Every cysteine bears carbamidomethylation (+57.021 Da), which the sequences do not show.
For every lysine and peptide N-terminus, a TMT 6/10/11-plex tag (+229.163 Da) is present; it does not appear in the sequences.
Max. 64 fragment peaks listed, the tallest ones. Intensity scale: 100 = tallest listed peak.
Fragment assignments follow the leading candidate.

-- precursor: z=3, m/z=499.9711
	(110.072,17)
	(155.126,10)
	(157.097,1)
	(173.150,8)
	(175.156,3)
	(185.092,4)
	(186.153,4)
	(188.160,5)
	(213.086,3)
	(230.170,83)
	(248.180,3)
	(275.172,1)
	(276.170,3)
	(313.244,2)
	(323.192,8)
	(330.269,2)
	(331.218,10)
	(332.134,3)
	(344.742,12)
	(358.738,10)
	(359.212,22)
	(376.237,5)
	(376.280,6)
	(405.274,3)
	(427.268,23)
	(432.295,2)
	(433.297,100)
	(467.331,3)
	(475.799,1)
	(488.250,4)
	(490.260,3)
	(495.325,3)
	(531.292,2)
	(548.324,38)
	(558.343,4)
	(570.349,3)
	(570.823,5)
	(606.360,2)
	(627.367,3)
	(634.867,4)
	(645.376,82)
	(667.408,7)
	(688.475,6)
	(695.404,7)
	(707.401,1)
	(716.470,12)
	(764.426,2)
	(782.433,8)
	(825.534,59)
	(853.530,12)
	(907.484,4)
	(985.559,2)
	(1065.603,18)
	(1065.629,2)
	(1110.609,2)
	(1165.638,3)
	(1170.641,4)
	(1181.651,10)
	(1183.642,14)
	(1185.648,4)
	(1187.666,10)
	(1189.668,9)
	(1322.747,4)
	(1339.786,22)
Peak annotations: {"y2": 433.30, "y3": 548.32, "y4": 645.38, "y4++": 323.19, "y5": 782.43, "y6++": 570.35, "b1": 359.21, "b2": 716.47, "b2++": 358.74, "b3": 853.53, "b3++": 427.27, "b4++": 475.80, "b5": 1065.60, "y3-NH3": 531.29, "y4-H2O": 627.37, "y5-H2O": 764.43, "a1": 331.22, "a2": 688.48, "a3": 825.53, "int(PD-CO)": 185.09, "int(PD)": 213.09, "int(KH-CO)": 467.33, "int(KH)": 495.33, "int(KHPD)": 707.40, "H immonium": 110.07, "intact tag": 230.17}
Candidate: EKHPDGK
Estimated probability: 99%
Molecular formula: C58[13C]12H115N14[15N]3O18
Calculated monoisotopic mass: 1496.8920 Da
Mass error: -0.3 ppm
Explained intensity: 73%
Bonds covered: 5 of 6
Protein: ATP-citrate synthase (ACLY, P53396)
Location: 330-336
Measured neutral mass: 1496.891 Da
Residues the ladder does not order: G6-K7

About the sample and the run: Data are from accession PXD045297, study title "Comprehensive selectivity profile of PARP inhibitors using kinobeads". The sample comes from Homo sapiens. Recorded for this sample: material: lysate mix of HEK293, K-562, HepG2 cells and placenta; method: kinobeads pull-down, TMT labelled. The proteins underwent trypsin digestion.